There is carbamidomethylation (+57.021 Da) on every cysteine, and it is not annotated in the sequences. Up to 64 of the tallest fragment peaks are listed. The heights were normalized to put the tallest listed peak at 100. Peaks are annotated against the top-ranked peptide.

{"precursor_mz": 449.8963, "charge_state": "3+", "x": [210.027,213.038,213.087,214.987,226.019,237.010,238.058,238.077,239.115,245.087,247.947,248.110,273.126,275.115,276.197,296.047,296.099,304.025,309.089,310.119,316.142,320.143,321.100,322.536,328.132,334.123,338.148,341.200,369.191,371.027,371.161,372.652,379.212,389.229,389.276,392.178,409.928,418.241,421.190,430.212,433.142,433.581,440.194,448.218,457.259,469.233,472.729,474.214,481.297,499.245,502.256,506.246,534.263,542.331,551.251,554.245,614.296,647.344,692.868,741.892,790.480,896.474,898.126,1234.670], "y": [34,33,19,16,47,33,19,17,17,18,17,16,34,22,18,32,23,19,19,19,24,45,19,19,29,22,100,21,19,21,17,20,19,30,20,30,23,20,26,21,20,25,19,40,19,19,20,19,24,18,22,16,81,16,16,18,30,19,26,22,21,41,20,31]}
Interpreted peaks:
421.190 → y3
534.263 → y4
647.344 → y5
338.148 → b3
614.296 → b5
239.115 → a2
Proposed sequence: HEAYLSILMDR, probability 0.95
Mass error: +1.3 ppm
Intensity explained: 17%
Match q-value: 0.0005
Stretches of unproven order: H1-A3, Y4-L5, M9-R11

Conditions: Material from Saccharomyces cerevisiae was analysed. Sample details: material: mitochondria. Peptides were generated by digestion with trypsin. These spectra were measured on impact II. These are deconvoluted peaks, so an ion of higher charge, the precursor included, can appear at its 1+ m/z.